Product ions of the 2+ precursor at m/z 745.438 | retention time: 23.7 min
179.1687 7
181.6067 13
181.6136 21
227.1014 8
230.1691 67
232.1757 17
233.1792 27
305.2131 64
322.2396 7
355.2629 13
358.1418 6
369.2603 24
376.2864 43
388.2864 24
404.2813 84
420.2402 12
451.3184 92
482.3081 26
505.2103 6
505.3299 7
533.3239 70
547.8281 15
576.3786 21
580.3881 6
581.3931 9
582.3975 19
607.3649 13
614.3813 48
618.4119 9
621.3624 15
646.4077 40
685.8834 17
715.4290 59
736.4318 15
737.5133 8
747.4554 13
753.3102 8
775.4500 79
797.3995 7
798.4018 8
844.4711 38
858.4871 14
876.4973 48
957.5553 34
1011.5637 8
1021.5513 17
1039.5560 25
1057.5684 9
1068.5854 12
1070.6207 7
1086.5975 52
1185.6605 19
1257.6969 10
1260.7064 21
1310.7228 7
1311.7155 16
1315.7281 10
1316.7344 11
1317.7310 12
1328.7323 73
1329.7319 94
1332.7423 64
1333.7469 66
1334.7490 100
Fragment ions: 451.32 (y1), 614.38 (y2), 715.43 (y3), 844.47 (y4), 957.56 (y5), 1086.60 (y6), 404.28 (b1), 533.32 (b2), 646.41 (b3), 775.45 (b4), 876.50 (b5), 1039.56 (b6), 1068.59 (y6-H2O), 858.49 (b5-H2O), 1021.55 (b6-H2O), 376.29 (a1), 505.33 (a2), 618.41 (a3), 747.46 (a4), 1011.56 (a6), 736.43 (p-H2O++), 305.21 (tag ion)
First choice: (tmtpro)-VELETYK(tmtpro) - confident
Mods: a TMTpro tag on the N-terminus and a TMTpro tag on K7 | Molecular formula: C56[13C]14H114N10[15N]4O20 | Calculated monoisotopic mass: 1488.8685 Da | Share of listed intensity explained: 48% | Bonds covered: 6 of 6 | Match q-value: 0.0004 | Protein: RUN and FYVE domain-containing protein 1 (RUFY1, Q96T51) | Precursor neutral mass: 1488.861 Da

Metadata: Taxon: Homo sapiens. The study asks why Merkel cell carcinoma cells are sensitive to PRMT5 inhibition. Cells were treated with a PRMT5 inhibitor for 4, 8 or 12 days and profiled by multiplexed TMT proteomics, alongside CRISPR screening and transcriptome analysis of detained intron splicing. Sample conditions: material: Merkel cell carcinoma cells. Proteolytic enzyme: trypsin. MS2 spectra: HCD, acquired on Orbitrap Eclipse.